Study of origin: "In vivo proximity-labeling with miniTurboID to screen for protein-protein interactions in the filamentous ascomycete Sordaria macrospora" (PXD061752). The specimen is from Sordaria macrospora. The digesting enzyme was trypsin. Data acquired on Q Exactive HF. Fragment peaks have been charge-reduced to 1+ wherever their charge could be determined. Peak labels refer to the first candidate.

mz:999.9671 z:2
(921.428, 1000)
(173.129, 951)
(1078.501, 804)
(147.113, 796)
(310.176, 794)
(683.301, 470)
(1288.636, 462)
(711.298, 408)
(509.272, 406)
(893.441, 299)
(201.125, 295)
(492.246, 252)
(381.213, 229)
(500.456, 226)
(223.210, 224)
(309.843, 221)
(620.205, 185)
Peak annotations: 147.113 y1 | 310.176 y2 | 381.213 y3 | 509.272 y4 | 1078.501 y9 | 1288.636 y11 | 201.125 b2 | 711.298 b6 | 921.428 b8 | 492.246 y4-NH3 | 173.129 a2 | 683.301 a6 | 893.441 a8
Ranked matches: {"TVEEDHPIPEEVDQAYK": "high"}
Mods: none; Chemical formula: C87H131N21O33; Calculated mass: 1997.9218 Da; Precursor error: -1.1 ppm; Share of listed intensity explained: 89%; Cleavages seen: 7 of 16; Stretches of unproven order: T1-V2, E3-H6, P7-I8, P9-D13